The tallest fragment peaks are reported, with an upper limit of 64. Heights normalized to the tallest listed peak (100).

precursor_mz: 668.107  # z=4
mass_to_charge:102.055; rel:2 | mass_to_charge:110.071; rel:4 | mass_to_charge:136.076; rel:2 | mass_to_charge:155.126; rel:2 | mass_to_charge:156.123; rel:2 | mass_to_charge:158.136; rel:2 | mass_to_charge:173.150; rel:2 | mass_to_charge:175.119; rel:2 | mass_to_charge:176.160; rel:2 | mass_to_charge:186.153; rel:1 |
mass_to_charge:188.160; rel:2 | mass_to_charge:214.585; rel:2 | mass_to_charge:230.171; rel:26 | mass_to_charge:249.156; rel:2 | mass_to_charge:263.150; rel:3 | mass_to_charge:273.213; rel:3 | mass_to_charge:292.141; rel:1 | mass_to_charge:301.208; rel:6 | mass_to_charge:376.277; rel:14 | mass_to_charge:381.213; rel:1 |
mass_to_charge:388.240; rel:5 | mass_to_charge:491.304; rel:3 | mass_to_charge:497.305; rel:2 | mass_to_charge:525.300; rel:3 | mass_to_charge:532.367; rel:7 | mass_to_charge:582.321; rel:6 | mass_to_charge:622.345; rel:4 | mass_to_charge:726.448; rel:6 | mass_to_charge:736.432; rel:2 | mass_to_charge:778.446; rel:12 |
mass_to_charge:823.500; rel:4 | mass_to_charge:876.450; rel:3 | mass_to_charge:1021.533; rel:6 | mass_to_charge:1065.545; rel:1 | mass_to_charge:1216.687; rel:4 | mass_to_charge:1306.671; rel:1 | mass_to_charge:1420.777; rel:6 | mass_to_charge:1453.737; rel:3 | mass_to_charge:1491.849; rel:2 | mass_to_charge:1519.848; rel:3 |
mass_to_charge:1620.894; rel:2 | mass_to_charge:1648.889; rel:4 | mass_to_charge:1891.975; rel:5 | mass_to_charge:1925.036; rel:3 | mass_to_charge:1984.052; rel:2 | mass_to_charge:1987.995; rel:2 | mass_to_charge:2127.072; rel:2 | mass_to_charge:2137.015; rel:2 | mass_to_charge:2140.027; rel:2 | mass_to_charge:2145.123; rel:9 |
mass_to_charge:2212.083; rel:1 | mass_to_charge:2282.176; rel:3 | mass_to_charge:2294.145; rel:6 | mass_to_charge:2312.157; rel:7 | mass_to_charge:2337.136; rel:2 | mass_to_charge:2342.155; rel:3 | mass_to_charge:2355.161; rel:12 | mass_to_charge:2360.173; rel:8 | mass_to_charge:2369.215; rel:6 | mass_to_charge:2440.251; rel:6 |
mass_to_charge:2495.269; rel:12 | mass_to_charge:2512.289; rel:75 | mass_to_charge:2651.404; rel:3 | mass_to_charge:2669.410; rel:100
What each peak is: 376.28 y1 | 491.30 y2 | 622.35 y3 | 778.45 y4 | 1021.53 y6 | 1306.67 y9 | 1453.74 y10 | 1925.04 y13 | 2145.12 y15 | 2282.18 y16 | 2369.22 y17 | 301.21 b1 | 388.24 b2 | 525.30 b3 | 582.32 b4 | 1216.69 b8 | 1420.78 b10 | 1519.85 b11 | 1648.89 b12 | 1891.98 b14 | 2294.15 b17 | 381.21 y4-NH3^2+ | 876.45 y5-NH3 | 273.21 a1 | 497.31 a3 | 1491.85 a11 | 1620.89 a12 | 2669.41 precursor | 102.06 imm. E | 110.07 imm. H | 136.08 imm. Y | 230.17 tag ion
Match: (tmt)-ASHGYGGK(tmt)FGVEQDRMDK(tmt) - 0.99
PTMs: a TMT 6/10/11-plex tag on the N-terminus, a TMT 6/10/11-plex tag on K8 and a TMT 6/10/11-plex tag on K18 | Formula: C108[13C]12H188N29[15N]3O34S | Intensity explained: 59% | Organism: Homo sapiens | Stretches of unproven order: G6-K8, Q13-D14

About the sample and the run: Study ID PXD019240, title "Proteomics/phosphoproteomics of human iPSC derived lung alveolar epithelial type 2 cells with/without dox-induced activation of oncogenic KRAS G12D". Sampled organism(s): Homo sapiens. Conditions of this sample: strain: iPSC line with NKX2-1 GFP and SFTPC tdTomato reporters; material: iPSC-derived alveolar epithelial type 2 cells; genotype: doxycycline-inducible KRAS G12D in AAVS1; extract: whole proteome; tmt mix: doxycycline vs vehicle. Peptides were produced with trypsin as the protease. The mass spectrometer was Q Exactive HF-X. These are deconvoluted peaks, so an ion of higher charge, the precursor included, can appear at its 1+ m/z.